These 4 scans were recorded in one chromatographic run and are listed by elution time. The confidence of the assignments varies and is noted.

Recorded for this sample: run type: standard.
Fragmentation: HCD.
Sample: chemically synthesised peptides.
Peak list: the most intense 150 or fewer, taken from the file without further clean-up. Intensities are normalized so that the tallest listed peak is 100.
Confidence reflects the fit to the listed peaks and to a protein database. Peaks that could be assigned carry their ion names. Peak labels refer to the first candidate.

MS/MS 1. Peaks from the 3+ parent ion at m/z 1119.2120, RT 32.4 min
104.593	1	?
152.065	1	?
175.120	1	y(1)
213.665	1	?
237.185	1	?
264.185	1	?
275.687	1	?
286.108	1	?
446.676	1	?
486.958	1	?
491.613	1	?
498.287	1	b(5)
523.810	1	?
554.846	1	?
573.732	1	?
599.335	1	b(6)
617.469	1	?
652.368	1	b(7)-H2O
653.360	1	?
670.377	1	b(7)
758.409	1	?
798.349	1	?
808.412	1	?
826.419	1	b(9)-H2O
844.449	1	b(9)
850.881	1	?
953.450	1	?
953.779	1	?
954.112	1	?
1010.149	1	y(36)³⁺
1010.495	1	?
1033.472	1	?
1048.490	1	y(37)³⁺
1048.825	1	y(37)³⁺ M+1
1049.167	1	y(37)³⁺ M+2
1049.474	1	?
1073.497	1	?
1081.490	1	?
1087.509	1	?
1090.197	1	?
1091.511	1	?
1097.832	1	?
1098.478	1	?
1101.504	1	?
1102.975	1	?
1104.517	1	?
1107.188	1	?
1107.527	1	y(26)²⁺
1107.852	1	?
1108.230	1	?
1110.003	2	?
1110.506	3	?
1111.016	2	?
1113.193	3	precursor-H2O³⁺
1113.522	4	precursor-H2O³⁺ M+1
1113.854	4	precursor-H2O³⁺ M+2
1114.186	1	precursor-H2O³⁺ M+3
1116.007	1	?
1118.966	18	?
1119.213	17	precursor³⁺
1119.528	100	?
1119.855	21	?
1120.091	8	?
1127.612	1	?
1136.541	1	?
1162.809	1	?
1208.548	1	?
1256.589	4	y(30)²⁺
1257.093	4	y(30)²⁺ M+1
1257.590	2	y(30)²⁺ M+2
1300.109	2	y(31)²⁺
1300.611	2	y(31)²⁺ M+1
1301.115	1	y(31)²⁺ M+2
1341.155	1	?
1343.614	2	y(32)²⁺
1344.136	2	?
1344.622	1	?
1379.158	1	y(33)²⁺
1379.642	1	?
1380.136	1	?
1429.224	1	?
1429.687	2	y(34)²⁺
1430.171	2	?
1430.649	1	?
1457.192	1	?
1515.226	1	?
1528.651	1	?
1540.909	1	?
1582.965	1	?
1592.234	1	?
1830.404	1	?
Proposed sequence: VLDGLTASSPGSGSSSGSNSGGGAGSGSVHPAGTAGVLR
Probability: 60%

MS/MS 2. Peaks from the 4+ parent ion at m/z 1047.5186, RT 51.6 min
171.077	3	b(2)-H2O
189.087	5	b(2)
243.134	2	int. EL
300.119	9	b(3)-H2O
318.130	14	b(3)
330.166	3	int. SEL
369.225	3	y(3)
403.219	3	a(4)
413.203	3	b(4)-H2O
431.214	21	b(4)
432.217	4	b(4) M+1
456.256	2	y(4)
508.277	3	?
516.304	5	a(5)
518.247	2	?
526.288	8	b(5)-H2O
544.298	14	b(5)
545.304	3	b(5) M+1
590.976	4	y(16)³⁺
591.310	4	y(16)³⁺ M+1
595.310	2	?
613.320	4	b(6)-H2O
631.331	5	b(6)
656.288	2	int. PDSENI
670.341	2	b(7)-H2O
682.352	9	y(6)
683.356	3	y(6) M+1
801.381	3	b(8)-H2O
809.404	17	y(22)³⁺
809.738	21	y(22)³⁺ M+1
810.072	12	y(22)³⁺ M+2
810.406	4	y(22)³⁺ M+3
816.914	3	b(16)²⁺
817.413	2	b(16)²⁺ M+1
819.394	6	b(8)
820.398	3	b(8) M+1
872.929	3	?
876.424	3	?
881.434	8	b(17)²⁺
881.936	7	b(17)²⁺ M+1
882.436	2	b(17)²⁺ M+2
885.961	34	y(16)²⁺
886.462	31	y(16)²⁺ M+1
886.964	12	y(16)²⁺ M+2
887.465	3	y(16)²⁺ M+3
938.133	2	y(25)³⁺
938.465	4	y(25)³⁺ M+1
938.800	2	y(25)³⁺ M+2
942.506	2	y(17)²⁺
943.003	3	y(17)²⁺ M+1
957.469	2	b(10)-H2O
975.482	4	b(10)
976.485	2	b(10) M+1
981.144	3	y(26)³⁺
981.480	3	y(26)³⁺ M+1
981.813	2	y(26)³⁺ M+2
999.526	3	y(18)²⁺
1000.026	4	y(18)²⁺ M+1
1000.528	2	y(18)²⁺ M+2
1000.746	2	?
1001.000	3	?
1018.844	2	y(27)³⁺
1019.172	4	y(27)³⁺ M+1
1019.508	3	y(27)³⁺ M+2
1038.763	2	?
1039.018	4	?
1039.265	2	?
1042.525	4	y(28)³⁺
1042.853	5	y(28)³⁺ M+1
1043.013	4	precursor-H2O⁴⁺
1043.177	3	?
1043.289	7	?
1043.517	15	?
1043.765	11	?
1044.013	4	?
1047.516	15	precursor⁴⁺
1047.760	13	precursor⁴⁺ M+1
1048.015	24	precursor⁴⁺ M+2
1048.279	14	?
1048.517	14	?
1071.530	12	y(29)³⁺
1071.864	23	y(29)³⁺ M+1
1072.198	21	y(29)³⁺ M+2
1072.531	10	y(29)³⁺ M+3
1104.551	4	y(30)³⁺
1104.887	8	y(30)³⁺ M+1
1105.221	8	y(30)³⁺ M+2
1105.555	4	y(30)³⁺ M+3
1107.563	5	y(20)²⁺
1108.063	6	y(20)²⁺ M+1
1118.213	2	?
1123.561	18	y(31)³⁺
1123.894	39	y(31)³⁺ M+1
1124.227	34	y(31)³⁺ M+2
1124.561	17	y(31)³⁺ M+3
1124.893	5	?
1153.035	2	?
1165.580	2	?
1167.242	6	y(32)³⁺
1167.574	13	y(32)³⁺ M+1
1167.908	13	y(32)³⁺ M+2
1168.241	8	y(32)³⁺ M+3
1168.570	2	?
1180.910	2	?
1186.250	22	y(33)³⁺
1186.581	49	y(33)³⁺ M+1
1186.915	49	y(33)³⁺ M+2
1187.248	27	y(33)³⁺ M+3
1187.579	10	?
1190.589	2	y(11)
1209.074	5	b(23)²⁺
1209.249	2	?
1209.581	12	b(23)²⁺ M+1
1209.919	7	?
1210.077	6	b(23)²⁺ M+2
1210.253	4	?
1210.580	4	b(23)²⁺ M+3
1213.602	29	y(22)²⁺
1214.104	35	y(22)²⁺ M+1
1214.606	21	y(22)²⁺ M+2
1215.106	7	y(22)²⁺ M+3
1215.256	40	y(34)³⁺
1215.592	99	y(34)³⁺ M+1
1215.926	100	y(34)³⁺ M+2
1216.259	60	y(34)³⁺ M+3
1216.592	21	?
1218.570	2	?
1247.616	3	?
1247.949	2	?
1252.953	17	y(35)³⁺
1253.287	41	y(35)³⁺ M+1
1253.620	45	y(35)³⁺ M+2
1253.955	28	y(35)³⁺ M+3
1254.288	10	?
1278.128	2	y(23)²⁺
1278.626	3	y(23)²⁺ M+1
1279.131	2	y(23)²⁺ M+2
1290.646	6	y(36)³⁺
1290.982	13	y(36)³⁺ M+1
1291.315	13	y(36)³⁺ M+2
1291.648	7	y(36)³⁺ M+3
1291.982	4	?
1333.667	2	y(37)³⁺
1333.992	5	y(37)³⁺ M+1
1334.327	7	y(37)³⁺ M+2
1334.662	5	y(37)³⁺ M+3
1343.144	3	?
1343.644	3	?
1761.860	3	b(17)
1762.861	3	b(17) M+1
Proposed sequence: TSELLSGMGVSALEKEEPDSENIPQELLSNLGHPESPPR
Probability: 99%
Molecular formula: C178H288N48O66S | Error: +1.8 ppm

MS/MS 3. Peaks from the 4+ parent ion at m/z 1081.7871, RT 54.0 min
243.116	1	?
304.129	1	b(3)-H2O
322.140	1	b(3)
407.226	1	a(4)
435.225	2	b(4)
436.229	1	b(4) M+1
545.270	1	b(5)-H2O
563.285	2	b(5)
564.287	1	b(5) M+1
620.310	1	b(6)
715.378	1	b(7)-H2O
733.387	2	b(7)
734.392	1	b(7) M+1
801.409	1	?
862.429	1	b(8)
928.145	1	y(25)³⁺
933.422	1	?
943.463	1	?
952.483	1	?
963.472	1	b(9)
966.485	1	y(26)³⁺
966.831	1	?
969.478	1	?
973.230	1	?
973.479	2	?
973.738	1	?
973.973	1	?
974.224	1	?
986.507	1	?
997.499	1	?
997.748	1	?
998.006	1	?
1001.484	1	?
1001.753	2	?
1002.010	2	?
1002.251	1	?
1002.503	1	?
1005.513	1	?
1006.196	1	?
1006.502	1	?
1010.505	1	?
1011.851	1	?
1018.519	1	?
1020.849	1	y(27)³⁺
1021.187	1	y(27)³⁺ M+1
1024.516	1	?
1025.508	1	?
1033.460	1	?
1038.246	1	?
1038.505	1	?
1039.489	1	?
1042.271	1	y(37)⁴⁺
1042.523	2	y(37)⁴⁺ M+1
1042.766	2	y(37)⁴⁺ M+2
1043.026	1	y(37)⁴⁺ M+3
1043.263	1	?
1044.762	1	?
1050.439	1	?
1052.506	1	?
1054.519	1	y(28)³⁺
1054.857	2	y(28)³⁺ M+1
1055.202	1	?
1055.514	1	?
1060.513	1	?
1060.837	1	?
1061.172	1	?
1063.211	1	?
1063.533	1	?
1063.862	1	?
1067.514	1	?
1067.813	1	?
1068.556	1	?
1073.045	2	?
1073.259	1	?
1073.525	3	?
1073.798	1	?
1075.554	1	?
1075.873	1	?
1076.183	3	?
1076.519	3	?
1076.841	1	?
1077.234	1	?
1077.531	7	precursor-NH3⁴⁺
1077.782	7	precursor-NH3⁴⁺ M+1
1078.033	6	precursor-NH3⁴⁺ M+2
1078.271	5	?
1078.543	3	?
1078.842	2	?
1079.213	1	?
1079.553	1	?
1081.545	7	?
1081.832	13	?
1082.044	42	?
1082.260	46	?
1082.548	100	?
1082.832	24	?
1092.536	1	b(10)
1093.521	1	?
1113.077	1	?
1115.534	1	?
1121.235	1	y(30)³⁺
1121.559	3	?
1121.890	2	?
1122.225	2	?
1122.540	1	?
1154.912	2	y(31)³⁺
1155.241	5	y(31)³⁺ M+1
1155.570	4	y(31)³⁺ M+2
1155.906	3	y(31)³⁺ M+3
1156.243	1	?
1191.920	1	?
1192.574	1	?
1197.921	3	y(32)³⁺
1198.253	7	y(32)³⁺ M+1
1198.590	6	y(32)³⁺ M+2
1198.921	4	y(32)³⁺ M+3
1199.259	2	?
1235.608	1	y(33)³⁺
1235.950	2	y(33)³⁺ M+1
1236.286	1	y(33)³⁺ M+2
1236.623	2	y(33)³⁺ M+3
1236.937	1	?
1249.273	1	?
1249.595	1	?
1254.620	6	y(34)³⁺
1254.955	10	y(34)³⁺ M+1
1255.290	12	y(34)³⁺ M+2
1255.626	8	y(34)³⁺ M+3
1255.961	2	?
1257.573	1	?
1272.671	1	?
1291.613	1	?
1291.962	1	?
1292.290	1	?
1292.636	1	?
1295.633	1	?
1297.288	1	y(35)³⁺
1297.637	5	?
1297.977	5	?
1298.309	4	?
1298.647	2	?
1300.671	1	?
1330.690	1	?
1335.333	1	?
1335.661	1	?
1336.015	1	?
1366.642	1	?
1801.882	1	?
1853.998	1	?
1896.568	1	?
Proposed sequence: GTYLQGLETEATYDAATQEFVIHSPTLTATKWWPGDLGR
Probability: 90%
Molecular formula: C196H291N49O62 | Error: +1.6 ppm

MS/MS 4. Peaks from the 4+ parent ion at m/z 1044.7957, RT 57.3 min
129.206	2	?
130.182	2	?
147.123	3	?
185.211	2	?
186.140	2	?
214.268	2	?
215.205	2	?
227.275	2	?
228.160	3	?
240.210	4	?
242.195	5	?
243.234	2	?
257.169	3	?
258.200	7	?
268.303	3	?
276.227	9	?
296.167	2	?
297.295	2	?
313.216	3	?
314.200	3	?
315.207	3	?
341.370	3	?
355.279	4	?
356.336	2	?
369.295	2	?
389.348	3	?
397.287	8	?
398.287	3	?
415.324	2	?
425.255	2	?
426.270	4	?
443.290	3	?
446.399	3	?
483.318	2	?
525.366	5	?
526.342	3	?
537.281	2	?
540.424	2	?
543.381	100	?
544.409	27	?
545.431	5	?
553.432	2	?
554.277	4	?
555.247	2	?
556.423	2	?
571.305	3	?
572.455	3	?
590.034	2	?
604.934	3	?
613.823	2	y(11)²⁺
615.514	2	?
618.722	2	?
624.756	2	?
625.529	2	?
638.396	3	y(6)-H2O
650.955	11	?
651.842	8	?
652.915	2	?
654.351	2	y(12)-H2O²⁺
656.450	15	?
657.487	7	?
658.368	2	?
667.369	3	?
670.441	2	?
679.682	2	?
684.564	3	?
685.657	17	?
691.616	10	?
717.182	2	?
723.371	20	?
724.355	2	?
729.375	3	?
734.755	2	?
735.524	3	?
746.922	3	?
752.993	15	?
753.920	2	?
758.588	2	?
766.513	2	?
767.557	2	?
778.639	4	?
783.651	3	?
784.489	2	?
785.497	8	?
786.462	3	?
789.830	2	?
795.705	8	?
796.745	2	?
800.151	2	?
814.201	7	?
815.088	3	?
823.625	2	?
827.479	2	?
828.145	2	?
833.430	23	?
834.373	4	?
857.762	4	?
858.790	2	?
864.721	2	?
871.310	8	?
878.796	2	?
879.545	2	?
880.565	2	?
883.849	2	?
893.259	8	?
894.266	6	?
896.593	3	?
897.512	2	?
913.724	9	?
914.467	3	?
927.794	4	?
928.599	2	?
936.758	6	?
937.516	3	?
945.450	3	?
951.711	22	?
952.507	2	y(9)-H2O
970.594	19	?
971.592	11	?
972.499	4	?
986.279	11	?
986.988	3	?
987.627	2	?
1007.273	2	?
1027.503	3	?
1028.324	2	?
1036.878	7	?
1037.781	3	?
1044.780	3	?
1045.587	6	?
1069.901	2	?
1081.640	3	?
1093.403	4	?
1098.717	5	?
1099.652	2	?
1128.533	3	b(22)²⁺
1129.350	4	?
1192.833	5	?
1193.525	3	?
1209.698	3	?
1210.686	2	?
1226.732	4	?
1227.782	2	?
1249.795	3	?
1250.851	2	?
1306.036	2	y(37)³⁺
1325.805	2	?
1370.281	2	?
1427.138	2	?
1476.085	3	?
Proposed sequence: MERPRSPQC[+57.0215]SAPASASASVTLAQLLQLVQQGQELPGLEK
Probability: 60%